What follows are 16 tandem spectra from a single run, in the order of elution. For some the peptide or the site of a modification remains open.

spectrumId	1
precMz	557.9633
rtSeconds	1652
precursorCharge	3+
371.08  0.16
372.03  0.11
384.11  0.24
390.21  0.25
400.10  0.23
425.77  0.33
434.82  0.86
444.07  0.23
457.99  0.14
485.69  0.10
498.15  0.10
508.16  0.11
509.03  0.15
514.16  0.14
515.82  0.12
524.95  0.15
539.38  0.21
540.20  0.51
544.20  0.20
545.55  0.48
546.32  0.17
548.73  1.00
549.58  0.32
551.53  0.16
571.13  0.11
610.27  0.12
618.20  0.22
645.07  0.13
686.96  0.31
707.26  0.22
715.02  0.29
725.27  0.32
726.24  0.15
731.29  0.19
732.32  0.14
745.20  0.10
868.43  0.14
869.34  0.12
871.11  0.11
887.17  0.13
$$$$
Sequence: AGDM(+15.99)LNLALKEQQPK
Probability: 90%
Mass error: +1.1 ppm
Annotated peaks:
ion	m/z
b6	618.20
b7	731.29
b13(2+) or y12(2+)	715.02

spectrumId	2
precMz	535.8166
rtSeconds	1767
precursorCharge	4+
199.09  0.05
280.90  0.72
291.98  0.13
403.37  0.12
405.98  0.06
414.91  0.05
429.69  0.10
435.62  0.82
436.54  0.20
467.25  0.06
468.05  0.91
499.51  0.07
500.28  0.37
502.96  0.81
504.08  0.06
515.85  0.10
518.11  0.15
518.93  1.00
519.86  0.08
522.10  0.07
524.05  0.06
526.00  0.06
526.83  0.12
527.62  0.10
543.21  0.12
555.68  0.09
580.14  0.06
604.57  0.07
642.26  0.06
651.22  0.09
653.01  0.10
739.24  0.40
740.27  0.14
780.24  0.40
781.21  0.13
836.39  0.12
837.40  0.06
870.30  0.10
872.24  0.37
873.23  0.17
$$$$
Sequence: KVVTKPKEEAPPPPVPEVAK
Probability: 90%
Mass error: +3.2 ppm
Annotated peaks:
ion	m/z
y5	543.21
y6	642.26
y7	739.24
y8	836.39
y9(2+)	467.25
y10(2+)	515.85
b10(2+)	555.68
b11(3+)	403.37
b12(2+)	653.01
b12(3+)	435.62
b13(3+)	468.05
b14(3+)	500.28
y5-NH3	526.00
y7 13C	740.27
y8 13C	837.40

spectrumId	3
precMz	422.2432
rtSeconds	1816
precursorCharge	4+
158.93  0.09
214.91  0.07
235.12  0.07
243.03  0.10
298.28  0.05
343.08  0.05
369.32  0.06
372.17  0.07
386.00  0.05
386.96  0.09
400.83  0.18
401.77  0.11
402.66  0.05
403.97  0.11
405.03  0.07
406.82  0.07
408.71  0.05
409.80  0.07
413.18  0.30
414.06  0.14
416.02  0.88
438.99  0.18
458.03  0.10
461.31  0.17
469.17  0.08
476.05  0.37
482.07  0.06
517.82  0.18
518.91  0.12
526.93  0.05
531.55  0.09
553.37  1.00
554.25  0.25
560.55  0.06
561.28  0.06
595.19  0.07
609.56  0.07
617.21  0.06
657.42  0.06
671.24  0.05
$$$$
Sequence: IEEPPPTKVPEPPKK
Probability: 90%
Mass error: +2.2 ppm
Annotated peaks:
ion	m/z
y12(3+)	438.99
b2	243.03

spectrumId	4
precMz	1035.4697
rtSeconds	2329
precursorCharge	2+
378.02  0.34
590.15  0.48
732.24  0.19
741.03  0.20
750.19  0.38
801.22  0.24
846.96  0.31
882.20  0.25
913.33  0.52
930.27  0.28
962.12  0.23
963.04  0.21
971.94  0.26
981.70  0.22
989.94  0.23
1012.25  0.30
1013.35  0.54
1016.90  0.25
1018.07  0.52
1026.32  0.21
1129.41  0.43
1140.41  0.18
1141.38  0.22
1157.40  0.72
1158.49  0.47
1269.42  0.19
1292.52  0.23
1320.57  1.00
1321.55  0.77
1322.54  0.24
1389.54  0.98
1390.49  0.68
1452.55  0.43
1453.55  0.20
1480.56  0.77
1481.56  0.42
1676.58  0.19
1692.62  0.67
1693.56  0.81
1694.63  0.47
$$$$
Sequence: RFVFHNEQVYC(+57.02)PDC(+57.02)AK
Probability: 99%
Mass error: +0.0 ppm
Annotated peaks:
ion	m/z
y3	378.02
y5	590.15
y6	750.19
y8	1012.25
y9	1140.41
y10	1269.42
b6	801.22
b7	930.27
b9	1157.40
b10	1320.57
b11	1480.56
b11(2+)	741.03
b13	1692.62
b13(2+)	846.96
a10	1292.52
y7 or b7-NH3	913.33
p-H2O(2+)	1026.32
b9 13C	1158.49
b10 13C	1321.55
b11 13C	1481.56
b13 13C	1693.56

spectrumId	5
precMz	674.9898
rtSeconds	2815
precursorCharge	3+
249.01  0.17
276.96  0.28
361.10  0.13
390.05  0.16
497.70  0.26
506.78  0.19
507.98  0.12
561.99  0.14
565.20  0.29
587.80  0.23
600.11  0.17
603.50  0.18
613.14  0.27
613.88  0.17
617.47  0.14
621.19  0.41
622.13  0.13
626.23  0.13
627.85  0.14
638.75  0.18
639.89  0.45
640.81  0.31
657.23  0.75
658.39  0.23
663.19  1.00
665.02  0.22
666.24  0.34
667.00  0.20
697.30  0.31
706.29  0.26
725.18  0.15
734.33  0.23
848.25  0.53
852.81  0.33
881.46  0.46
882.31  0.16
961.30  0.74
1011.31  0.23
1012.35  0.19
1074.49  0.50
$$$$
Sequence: SGVGPSQPTTVGTEC(+57.02)GFVSR
Probability: 90%
Mass error: -0.0 ppm
Annotated peaks:
ion	m/z
y3	361.10
y5	565.20
y6	725.18
y12(2+)	657.23
y13(2+)	706.29
b7	613.14
b11	1011.31
b18(2+)	881.46

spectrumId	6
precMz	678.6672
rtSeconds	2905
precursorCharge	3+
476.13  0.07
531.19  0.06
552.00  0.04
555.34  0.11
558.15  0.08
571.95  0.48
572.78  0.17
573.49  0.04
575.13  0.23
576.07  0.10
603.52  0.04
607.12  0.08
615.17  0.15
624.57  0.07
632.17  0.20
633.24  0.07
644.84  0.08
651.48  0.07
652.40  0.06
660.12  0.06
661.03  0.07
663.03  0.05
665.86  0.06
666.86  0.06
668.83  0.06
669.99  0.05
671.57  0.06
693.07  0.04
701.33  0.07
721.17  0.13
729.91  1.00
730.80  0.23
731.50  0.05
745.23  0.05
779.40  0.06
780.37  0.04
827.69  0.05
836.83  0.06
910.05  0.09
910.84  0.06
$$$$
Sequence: LVC(+57.02)GDEGLGAMAEVGTIVDK
Probability: 60%
Other candidates: none of these (40%)
Annotated peaks:
ion	m/z
y5	575.13
y6	632.17
b15(2+)	729.91
y5 13C	576.07
y6 13C	633.24

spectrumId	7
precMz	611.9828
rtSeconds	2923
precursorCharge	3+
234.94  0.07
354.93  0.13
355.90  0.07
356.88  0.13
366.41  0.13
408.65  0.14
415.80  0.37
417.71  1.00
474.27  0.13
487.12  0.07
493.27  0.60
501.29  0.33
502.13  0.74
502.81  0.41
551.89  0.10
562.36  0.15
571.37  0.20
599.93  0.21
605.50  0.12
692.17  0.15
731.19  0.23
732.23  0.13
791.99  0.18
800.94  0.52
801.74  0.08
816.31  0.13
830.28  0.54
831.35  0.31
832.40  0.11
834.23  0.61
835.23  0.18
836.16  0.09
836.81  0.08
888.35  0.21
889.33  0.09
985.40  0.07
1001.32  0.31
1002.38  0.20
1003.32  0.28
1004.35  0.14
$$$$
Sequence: KGESVMVVPTLSEEEAK at M+1
Probability: 80%
Other candidates: none of these (20%)
Annotated peaks:
ion	m/z
y6	692.17
y9	1003.32
y9(2+)	502.13
y10(2+)	551.89
b7	731.19
b8	830.28
b8(2+)	415.80
b11(2+)	571.37
y9-H2O	985.40
y9-H2O(2+)	493.27
b11-H2O(2+)	562.36
b7 13C	732.23
b8 13C	831.35
y9 13C	1004.35

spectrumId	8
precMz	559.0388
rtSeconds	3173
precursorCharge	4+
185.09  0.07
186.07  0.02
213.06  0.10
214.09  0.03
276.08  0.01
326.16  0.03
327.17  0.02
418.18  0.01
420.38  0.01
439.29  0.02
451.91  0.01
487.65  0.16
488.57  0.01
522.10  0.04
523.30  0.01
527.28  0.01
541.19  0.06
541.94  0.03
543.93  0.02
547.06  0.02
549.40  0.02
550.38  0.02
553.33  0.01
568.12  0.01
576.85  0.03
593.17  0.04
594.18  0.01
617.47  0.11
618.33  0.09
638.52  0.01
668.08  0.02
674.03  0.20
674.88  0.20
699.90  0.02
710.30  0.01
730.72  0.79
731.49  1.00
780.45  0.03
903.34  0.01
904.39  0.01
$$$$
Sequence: C(+57.02)AAQLASALEHIHSHGLVYR
Probability: 90%
Mass error: +1.7 ppm
Annotated peaks:
ion	m/z
y9(2+)	541.19
y12(2+)	730.72
y12(3+)	487.65
b11(2+)	576.85

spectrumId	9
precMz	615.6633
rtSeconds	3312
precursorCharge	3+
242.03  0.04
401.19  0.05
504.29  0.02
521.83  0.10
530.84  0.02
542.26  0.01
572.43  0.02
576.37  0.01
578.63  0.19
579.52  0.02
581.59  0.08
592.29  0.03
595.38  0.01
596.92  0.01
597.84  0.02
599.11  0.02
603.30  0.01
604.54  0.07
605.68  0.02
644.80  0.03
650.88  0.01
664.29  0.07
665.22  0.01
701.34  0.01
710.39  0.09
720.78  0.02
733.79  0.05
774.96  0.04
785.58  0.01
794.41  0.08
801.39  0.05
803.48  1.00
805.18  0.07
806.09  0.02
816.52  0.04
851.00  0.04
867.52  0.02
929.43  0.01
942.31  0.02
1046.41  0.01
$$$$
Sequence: EVKKSEVENGPSSVVTR
Probability: 75%
Other candidates: none of these (25%)
Annotated peaks:
ion	m/z
b9(2+)	521.83

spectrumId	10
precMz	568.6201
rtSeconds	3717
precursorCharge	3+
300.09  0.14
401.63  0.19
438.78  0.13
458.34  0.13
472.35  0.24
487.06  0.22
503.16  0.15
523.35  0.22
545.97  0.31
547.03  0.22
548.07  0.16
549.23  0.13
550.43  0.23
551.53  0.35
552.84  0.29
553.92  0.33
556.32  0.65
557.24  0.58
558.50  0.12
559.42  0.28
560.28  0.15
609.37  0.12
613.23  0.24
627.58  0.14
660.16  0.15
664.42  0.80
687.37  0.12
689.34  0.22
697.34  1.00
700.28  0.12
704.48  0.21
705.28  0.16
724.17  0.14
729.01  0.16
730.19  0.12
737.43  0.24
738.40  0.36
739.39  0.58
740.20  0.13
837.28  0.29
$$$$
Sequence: WAQEDFVQSPELVR
Probability: 90%
Mass error: +4.1 ppm
Annotated peaks:
ion	m/z
y6	700.28
y11(2+)	660.16
y12(2+)	724.17
b7(2+)	438.78
b9(2+)	545.97
y5 or b5-NH3	613.23

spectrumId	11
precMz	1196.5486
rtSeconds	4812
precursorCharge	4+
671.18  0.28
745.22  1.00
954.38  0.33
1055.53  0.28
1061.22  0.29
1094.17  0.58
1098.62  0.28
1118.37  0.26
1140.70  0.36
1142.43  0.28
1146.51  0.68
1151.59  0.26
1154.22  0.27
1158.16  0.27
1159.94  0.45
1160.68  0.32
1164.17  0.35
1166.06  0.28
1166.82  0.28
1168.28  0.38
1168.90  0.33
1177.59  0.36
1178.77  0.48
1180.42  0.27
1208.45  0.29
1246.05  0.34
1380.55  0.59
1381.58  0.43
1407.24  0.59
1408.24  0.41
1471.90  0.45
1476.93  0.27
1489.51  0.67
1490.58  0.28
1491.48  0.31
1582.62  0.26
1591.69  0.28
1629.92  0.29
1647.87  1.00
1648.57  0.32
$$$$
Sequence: MATVYPEPQNKEEFVSSQMYSTNYDQILPDC(+57.02)YPWPAEVQK
Probability: 60%
Other candidates: none of these (40%)
Annotated peaks:
ion	m/z
y6	671.18
y8	954.38
y12	1489.51
b20(2+)	1180.42
b27(2+)	1591.69
b28(2+)	1647.87
b27-H2O(2+) or b27-NH3(2+)	1582.62
y12 13C	1490.58

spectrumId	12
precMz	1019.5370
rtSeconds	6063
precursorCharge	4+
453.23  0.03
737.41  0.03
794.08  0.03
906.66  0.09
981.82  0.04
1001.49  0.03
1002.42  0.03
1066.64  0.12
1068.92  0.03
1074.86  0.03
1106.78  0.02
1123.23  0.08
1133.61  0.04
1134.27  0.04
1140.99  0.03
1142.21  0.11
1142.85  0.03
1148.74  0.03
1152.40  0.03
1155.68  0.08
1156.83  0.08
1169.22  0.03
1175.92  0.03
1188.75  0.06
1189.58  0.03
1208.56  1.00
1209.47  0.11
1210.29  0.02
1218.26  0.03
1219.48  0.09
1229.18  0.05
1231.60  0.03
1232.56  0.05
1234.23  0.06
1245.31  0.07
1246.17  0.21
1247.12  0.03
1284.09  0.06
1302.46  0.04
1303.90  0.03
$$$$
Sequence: ILLLPYVSSELNMIIMLPDEHVELSTVEKEVTYEK
Probability: 90%
Mass error: -0.2 ppm
Annotated peaks:
ion	m/z
y18(2+)	1066.64
y19(2+)	1123.23
y20(2+)	1188.75
y21(2+)	1245.31
y31(3+)	1208.56
y32(3+)	1246.17
b4	453.23
b20-H2O(2+)	1134.27

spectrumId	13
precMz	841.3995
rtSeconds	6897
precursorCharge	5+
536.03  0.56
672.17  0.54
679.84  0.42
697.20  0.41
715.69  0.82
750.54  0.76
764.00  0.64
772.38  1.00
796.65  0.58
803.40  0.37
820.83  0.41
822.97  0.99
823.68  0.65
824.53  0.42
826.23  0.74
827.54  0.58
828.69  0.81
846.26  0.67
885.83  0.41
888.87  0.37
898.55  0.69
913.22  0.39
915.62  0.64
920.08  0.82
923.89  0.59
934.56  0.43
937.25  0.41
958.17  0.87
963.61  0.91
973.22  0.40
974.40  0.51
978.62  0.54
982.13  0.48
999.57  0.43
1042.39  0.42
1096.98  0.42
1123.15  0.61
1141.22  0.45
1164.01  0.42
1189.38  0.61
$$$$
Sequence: M(+15.99)LGQTPTKEELDAIIEEVDEDGSGTIDFEEFLVMMVR
Probability: 30%
Other candidates: MLGQTPTKEELDAIIEEVDEDGSGTIDFEEFLVM(+15.99)MVR (15%); MLGQTPTKEELDAIIEEVDEDGSGTIDFEEFLVMM(+15.99)VR (15%); none of these (40%)
Annotated peaks under the best match:
ion	m/z
y4	536.03
b17(2+)	958.17

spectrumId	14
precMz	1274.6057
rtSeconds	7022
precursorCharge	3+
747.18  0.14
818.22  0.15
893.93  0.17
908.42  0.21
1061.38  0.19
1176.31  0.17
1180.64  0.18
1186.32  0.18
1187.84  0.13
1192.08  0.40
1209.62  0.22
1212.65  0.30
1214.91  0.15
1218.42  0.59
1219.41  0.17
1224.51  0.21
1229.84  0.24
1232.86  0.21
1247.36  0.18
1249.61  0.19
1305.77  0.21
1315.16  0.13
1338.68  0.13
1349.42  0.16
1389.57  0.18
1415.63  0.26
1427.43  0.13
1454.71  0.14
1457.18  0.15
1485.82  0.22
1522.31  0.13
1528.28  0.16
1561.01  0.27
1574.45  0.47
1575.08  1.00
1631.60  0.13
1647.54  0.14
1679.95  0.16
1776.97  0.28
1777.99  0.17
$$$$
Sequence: SLSVSSLPGLEDWEDEFDPENAVLFEVAWEVANK
Probability: 60%
Other candidates: none of these (40%)
Annotated peaks:
ion	m/z
y11	1305.77
y16(2+)	908.42
y27(2+)	1575.08
b22(2+)	1209.62
b25(2+)	1389.57
y28(2+) or b29(2+)	1631.60

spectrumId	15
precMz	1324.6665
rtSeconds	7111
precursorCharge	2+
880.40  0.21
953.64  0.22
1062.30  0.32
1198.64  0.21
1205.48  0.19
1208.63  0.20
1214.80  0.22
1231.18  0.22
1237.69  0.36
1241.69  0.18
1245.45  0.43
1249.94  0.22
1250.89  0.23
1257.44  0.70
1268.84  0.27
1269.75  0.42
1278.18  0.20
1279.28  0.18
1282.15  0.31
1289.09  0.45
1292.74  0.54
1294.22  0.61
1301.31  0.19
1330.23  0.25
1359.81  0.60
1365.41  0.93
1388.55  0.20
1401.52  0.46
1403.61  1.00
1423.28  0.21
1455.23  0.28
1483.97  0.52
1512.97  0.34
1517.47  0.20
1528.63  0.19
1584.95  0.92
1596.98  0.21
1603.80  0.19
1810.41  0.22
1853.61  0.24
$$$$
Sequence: DNDFLGLSADELIAIISSDGLNVEK
Probability: 45%
Other candidates: none of these (55%)
Annotated peaks:
ion	m/z
y12	1245.45
b13	1403.61

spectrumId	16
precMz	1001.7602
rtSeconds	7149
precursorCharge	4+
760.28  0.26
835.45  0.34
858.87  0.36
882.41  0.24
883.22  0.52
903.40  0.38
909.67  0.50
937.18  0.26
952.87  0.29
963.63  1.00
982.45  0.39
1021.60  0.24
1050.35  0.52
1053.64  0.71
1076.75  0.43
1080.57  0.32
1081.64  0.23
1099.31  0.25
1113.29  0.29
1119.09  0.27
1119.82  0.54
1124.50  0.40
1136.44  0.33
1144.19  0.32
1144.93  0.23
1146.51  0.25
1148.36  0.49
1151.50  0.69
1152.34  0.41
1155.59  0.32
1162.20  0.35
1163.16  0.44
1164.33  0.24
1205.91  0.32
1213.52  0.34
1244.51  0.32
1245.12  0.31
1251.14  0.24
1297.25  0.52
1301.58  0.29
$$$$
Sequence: GSGPPAGSALPIEGVILSLQDLIGYFEPPSEELQHEEK
Probability: 60%
Other candidates: none of these (40%)
Annotated peaks:
ion	m/z
y19(2+)	1144.93
y21(2+)	1244.51
y22(2+)	1301.58
b19(2+)	858.87
b24-H2O(2+)	1113.29

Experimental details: Protease used: trypsin. Precursor fragmentation: CID. MS2 resolution: low (0.5 m/z tolerance).